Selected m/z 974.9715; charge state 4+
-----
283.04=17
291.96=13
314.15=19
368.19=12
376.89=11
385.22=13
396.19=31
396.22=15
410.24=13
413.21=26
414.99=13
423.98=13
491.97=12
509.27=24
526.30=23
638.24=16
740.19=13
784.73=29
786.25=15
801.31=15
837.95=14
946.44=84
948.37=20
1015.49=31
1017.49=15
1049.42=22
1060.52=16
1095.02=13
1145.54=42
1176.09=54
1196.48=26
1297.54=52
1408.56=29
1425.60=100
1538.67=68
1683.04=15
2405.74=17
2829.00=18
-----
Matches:
1. VASELESEGLMAEEAPAVQAQQQELLGAAPGKDEADSK (60%)
2. something unlisted (40%)
Neutral mass: 3895.857 Da
Fragment ions:
* 396.22 = int(PAVQ)
* 946.44 = y9
* 1015.49 = b10
* 1017.49 = y10
* 1145.54 = y12
* 1176.09 = y23^2
Probably co-isolated: AGANVIQTFTFYC(cam)SEDK/2 at m/z 975.95, with b4 314.15, b5 413.21, b6 526.30, y5 638.24, y6 801.31, y7 948.37, y8 1049.42, y10 1297.54, y11 1425.60, y12 1538.67

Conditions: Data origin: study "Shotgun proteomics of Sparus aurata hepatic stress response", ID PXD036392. Species sampled: Sparus aurata. Liver proteins extracted in urea/thiourea/CHAPS, cleaned up, SP3 digestion with Trypsin/LysC; 500 ng peptides on nanoLC (50 cm C18 EASY-Spray) coupled to Q Exactive, positive-mode DDA top-10 HCD, label-free. Recorded for this sample: material: liver; trial: overcrowding; time: 54 days. Proteolytic enzyme: trypsin. Acquisition instrument: Q Exactive.